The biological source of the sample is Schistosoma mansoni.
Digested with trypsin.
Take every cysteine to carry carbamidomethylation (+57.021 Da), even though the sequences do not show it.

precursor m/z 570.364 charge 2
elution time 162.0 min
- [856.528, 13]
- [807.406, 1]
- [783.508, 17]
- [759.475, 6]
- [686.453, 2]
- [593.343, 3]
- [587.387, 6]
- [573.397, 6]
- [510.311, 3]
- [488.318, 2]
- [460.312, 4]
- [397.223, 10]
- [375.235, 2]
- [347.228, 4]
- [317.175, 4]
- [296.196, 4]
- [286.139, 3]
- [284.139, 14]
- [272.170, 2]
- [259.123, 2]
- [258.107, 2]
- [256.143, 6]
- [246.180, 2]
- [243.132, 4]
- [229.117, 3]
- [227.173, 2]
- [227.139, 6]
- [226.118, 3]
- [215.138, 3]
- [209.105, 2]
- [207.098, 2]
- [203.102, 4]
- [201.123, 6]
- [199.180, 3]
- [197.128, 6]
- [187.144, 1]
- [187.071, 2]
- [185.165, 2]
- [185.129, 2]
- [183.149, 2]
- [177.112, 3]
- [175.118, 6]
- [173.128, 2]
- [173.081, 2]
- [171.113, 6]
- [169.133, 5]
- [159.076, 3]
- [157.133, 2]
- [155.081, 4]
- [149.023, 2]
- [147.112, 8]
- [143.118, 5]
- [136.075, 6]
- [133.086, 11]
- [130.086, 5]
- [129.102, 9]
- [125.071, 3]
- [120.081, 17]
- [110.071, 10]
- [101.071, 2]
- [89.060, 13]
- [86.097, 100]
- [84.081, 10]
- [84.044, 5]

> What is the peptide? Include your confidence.
LGIPWILTVK
Certainty: 99%

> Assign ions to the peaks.
86.097	L/I immonium
856.528	y7
397.223	int IPW
84.081	K-NH3 immonium
129.102	y1-H2O
147.112	y1
759.475	y6
573.397	y5
171.113	b2
130.086	y1-NH3
143.118	a2
460.312	y4
347.228	y3
510.311	int IPWI
246.180	y2

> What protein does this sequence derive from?
proline--tRNA ligase (A0A3Q0KDH6), residues 396 to 405.

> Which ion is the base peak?
The annotation at m/z 86.097 is L/I immonium, which stands for the immonium ion of leucine or isoleucine.